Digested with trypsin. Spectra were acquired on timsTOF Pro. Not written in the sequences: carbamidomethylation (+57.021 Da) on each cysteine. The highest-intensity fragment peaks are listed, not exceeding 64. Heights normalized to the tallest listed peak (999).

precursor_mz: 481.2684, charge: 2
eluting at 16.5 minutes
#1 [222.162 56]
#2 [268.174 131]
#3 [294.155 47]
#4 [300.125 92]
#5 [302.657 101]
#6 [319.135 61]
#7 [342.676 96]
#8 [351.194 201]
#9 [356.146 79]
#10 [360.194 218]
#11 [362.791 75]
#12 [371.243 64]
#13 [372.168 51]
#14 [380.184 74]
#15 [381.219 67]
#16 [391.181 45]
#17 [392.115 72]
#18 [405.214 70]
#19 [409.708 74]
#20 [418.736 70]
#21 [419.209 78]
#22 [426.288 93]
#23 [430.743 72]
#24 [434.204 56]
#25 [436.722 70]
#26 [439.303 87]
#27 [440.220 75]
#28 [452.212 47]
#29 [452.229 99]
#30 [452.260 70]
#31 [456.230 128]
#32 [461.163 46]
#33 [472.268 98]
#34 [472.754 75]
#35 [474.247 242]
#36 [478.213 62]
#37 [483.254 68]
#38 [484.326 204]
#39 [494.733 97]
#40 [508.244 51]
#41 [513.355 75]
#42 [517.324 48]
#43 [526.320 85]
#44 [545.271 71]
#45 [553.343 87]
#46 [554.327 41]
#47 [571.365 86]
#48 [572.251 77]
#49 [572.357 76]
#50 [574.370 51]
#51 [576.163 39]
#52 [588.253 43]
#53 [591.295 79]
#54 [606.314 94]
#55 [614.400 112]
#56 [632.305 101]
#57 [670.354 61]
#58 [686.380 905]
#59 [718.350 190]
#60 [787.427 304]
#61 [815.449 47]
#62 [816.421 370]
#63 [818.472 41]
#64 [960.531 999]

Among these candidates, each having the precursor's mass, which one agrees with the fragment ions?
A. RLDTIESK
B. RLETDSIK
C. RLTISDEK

C

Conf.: 98%
Fragment assignments: y3 391.181; y4 478.213; y5 591.295; b3 371.243; b4 484.326; b5 571.365; b6 686.380; y7-H2O 787.427; b5-H2O 553.343; b5-NH3 554.327; prec-H2O 2+ 472.268; prec-NH3 2+ 472.754